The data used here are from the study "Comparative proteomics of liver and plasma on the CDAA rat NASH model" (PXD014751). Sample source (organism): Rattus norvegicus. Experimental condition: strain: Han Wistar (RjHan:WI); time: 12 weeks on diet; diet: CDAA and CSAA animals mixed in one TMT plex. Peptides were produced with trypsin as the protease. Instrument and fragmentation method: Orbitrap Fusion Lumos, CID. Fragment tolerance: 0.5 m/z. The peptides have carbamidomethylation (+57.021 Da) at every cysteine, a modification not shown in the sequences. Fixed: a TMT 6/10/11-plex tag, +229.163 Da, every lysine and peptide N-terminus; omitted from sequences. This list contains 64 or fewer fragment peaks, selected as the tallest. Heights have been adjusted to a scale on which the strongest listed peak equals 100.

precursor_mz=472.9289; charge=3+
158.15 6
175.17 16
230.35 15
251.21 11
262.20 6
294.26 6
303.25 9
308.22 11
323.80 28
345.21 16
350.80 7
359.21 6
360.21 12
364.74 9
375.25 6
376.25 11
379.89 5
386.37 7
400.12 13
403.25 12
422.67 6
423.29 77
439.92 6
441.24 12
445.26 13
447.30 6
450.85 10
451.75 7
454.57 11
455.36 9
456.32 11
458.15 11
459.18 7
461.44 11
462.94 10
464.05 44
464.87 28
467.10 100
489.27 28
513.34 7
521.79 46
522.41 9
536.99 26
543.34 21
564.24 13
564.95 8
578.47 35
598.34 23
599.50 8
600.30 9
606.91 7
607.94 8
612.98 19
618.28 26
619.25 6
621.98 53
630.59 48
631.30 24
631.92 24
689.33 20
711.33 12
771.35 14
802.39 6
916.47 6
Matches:
  DRNLAENISR (high)
Calculated monoisotopic mass: 1415.7684 Da | Explained intensity: 46% | Backbone bonds with an ion: 9 of 9 | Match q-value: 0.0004 | Order not shown by the fragments: none
Peak assignments: y1-17 = 158.15 | y1 = 175.17 | b2(2+) = 251.21 | y2 = 262.20 | b3(2+) = 308.22 | b1 or y6(2+) = 345.21 | b4(2+) = 364.74 | y3 = 375.25 | b5(2+) = 400.12 | p-18(3+) = 467.10 | y4 = 489.27 | b7(2+) = 521.79 | y9(2+) = 536.99 | b8(2+) = 578.47 | b3-17 = 598.34 | b3-17+i = 599.50 | y5-18 = 600.30 | b9-18(2+) = 612.98 | y5 = 618.28 | y5+i = 619.25 | b9(2+) = 621.98 | y6 = 689.33 | y7 = 802.39 | y8 = 916.47